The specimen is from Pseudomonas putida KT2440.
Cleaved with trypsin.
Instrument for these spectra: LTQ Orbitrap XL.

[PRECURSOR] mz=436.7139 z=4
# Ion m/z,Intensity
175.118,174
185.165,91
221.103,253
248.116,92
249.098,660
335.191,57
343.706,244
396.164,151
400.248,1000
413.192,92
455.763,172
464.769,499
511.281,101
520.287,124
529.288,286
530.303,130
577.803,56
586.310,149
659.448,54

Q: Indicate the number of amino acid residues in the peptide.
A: A total of 13 residues.

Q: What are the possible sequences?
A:
  QHFC(+57.02)NEELRLNQR (confidence 0.99)

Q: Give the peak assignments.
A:
175.118,y1
248.116,b2-H2O
249.098,b2-NH3
335.191,y5-NH3++
343.706,y5++
396.164,b3-NH3
400.248,y6++
413.192,b3
455.763,y7-H2O++
464.769,y7++
520.287,y8-H2O++
529.288,y8++
530.303,y4
577.803,y9-NH3++
586.310,y9++

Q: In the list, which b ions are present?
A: b3.

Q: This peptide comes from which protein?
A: Aminoglycoside phosphotransferase domain-containing protein (PP_4684, Q88DY4), residues 60 to 72.

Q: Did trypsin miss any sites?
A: The enzyme failed to cut after R9, giving a count of 1.

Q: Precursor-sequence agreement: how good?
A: A theoretical m/z of 436.7140 puts the error at -0.3 ppm.